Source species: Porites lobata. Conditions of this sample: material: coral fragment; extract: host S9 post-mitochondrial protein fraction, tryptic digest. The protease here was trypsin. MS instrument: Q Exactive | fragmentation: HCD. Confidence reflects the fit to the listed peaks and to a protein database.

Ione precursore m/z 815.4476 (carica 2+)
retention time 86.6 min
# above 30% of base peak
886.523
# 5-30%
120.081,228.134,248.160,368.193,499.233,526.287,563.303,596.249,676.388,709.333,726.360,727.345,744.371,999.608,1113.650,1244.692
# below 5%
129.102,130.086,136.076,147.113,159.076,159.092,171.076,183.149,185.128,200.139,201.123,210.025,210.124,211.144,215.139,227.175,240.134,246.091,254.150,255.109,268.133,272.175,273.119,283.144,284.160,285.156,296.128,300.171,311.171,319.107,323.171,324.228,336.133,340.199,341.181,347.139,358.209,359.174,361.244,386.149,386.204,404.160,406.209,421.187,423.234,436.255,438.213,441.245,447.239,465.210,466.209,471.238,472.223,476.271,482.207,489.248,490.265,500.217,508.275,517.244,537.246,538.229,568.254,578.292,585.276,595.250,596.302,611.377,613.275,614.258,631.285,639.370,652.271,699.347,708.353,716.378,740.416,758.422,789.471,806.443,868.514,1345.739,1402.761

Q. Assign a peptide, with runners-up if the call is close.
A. GGLGTMNIPLLSDITK (very strong)

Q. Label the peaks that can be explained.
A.
y8: 886.523
y10: 1113.650
b6-H2O: 499.233
y5: 563.303
y11: 1244.692
internal PLLSD: 526.287
y9: 999.608
b8-NH3: 727.345
b5-H2O: 368.193
b3: 228.134
b8: 744.371
b8-H2O: 726.360
y2: 248.160
y6: 676.388
b7-NH3: 614.258
y4: 476.271
b6: 517.244
y1: 147.113
b7-H2O: 613.275
b5: 386.204
internal MN: 246.091
internal PLLSDI: 639.370
y12: 1345.739
y8-H2O: 868.514
a5: 358.209
y3: 361.244
internal IP: 211.144
internal GTMN: 404.160
y1-H2O: 129.102
a6: 489.248
y13: 1402.761
b4: 285.156
a3: 200.139
y7: 789.471
internal TMN: 347.139
parent-H2O 2+: 806.443
internal MNI: 359.174
internal IPL: 324.228
a8: 716.378
internal GT: 159.076
y14 2+: 758.422
y1-NH3: 130.086
internal LS: 201.123
b3-H2O: 210.124
internal IP-CO: 183.149
internal IT: 215.139
b7: 631.285
internal LL: 227.175

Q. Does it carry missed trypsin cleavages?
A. Zero.

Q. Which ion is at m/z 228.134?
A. The ion b3 gives the peak at m/z 228.134; it corresponds to the first 3 residues (GGL), charge 1+.

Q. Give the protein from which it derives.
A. Phosphoinositide phospholipase C (PLOB_00037742, A0ABN8P9Y7), residues 916 to 931.

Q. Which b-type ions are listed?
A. b3, b4, b5, b6, b7 and b8.